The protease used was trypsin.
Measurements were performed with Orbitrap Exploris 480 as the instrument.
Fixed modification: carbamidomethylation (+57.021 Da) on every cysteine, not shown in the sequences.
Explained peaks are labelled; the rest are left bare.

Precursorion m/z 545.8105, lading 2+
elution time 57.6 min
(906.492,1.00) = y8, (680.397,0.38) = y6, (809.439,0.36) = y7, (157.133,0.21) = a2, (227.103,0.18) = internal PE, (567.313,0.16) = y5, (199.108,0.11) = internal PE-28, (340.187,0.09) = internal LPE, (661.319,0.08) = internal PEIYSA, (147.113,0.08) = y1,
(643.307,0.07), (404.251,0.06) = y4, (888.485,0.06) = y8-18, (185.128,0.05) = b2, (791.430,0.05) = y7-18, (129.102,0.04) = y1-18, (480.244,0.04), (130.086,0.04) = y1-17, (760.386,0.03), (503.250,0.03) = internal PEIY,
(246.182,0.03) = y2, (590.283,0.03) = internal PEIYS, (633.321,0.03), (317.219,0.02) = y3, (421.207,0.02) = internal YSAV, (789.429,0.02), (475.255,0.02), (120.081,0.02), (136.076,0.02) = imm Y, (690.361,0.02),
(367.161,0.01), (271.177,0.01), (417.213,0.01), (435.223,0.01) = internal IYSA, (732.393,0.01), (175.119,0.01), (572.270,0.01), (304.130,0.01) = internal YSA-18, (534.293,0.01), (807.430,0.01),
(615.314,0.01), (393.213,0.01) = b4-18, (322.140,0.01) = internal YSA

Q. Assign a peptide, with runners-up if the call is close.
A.
1) ALPEIYSAVK | 0.99

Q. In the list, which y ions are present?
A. y1, y2, y3, y4, y5, y6, y7 and y8.

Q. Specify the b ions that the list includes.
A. b2.

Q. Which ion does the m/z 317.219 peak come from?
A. m/z 317.219, ion y3, the last 3 residues (AVK), charge 1+.

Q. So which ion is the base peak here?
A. m/z 906.492 = y8; the last 8 residues (PEIYSAVK), charge 1+.